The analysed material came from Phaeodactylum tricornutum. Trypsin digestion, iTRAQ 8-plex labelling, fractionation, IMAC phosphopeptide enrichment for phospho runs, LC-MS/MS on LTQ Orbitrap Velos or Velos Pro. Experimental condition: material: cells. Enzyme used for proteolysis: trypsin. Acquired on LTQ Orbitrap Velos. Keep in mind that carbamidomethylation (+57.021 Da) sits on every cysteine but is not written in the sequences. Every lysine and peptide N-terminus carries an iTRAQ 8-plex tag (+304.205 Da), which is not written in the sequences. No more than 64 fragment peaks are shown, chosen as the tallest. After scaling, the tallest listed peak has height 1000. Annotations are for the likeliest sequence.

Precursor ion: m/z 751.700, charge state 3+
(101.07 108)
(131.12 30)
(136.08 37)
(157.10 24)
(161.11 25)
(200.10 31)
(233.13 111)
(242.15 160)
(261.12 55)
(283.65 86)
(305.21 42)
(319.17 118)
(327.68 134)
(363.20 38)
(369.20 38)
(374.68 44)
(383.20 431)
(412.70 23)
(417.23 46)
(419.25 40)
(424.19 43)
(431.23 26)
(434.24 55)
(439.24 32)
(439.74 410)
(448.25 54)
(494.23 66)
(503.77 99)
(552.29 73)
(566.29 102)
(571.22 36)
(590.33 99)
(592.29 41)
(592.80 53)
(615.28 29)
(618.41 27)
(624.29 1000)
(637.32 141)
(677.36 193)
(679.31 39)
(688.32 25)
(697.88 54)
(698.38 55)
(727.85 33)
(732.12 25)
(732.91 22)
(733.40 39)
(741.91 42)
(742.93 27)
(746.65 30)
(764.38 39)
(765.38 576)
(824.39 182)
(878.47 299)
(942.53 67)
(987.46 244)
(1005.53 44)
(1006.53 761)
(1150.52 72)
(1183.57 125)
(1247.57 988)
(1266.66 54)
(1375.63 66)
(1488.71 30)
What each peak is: {"363.20": "y3 +STR", "434.24": "y4 +A", "590.33": "y6 +GV", "677.36": "y7 +S", "824.39": "y8 +M(+15.99)", "412.70": "y8²⁺", "987.46": "y9 +Y", "494.23": "y9²⁺", "1150.52": "y10 +Y", "1247.57": "y11 +P", "624.29": "y11²⁺", "1375.63": "y12 +Q", "688.32": "y12²⁺", "1488.71": "y13 +L", "419.25": "b1 +N", "566.29": "b2 +M(+15.99)", "637.32": "b3 +A", "765.38": "b4 +Q", "878.47": "b5 +L", "1006.53": "b6 +Q", "1266.66": "b8 +PY", "1183.57": "y11-CH4SO", "592.29": "y11-CH4SO²⁺", "615.28": "y11-H2O²⁺", "679.31": "y12-H2O²⁺", "942.53": "b6-CH4SO", "157.10": "internal-GV", "200.10": "internal-AQ", "233.13": "internal-PY-CO", "242.15": "internal-QL", "261.12": "internal-PY", "424.19": "internal-PYY", "571.22": "internal-PYYM(+15.99)", "101.07": "imm(Q)", "136.08": "imm(Y)"}
Peptide call: NM(+15.99)AQLQPYYM(+15.99)SGVASTR [99%]
Formula: C89[13C]7H153N26[15N]O31S2; Calculated monoisotopic mass: 2252.0872 Da; Intensity explained: 73%; From protein: Regulatory proteasome non-atpase subunit 12 (RPN12, B7FZY2); Protein positions: 70-86; Order not shown by the fragments: G12-V13, S15-R17